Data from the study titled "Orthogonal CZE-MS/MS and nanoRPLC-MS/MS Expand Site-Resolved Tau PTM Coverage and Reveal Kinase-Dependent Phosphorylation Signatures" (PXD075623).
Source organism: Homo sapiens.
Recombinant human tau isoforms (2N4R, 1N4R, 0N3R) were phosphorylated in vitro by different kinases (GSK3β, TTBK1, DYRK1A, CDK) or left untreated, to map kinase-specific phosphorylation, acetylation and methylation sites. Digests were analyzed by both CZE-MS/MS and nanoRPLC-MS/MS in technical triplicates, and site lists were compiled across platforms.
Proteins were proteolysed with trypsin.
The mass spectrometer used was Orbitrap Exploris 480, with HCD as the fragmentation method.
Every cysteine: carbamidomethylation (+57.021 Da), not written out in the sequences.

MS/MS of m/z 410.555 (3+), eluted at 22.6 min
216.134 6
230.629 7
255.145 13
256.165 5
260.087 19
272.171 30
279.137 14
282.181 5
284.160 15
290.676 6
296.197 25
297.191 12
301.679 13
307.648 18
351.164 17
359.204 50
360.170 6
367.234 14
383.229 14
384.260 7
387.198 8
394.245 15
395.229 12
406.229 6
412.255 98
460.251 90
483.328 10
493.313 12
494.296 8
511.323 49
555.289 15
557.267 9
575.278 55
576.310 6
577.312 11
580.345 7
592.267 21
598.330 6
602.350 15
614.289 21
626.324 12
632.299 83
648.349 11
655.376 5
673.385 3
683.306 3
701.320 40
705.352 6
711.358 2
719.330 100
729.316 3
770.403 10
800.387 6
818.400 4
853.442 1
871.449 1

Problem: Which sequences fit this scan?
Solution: KSPVVSGDTSPR (99%)

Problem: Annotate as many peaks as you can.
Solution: y7 (719.33), b4 (412.26), y4 (460.25), y6 (632.30), y5 (575.28), y3 (359.20), b5 (511.32), y7-H2O (701.32), y2 (272.17), int PVV (296.20), y6-H2O (614.29), int SGD (260.09), y6-H2O++ (307.65), y7-H2O++ (351.16), b4-H2O (394.25), int SPV (284.16), y5-H2O++ (279.14), int SPVV (383.23), y2-NH3 (255.15), b4-NH3 (395.23), b5-H2O (493.31), a5 (483.33), b8 (770.40), y5-H2O (557.27), b5-NH3 (494.30), b6-H2O (580.35), y4++ (230.63), a4 (384.26), b6-H2O++ (290.68), b2 (216.13), y7++ (360.17), y8-H2O (800.39), b5++ (256.17), b7 (655.38), y8 (818.40), b9 (871.45), b9-H2O (853.44)

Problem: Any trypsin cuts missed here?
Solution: 1, after K1.

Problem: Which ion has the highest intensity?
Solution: The peak at m/z 719.330 comes from y7, that is, the last 7 residues (SGDTSPR), charge 1+.